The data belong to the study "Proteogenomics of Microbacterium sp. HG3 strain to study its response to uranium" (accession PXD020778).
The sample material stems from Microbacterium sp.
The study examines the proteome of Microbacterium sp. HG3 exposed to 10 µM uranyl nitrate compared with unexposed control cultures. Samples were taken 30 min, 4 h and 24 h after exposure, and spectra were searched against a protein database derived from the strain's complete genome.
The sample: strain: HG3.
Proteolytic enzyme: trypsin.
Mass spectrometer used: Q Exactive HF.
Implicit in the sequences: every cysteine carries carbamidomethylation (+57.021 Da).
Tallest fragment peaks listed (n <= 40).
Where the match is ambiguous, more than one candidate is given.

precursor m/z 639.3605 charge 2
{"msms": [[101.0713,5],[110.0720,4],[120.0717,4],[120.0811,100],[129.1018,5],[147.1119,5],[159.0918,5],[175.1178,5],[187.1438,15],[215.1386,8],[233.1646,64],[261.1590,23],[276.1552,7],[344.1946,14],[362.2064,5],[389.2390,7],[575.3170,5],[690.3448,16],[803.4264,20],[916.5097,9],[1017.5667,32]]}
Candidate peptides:
#1 LFTLIDWLEK 99%
Precursor mass error: -0.2 ppm
Bonds covered: 8 of 9
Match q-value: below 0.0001
Residues whose order the peaks leave open: L1-F2
Labelled peaks:
- 120.0811: imm. F
- 129.1018: y1-H2O
- 147.1119: y1
- 159.0918: imm. W
- 187.1438: int(TL-CO)
- 215.1386: int(TL)
- 233.1646: a2
- 261.1590: b2
- 276.1552: y2
- 344.1946: b3-H2O
- 362.2064: b3
- 389.2390: y3
- 575.3170: y4
- 690.3448: y5
- 803.4264: y6
- 916.5097: y7
- 1017.5667: y8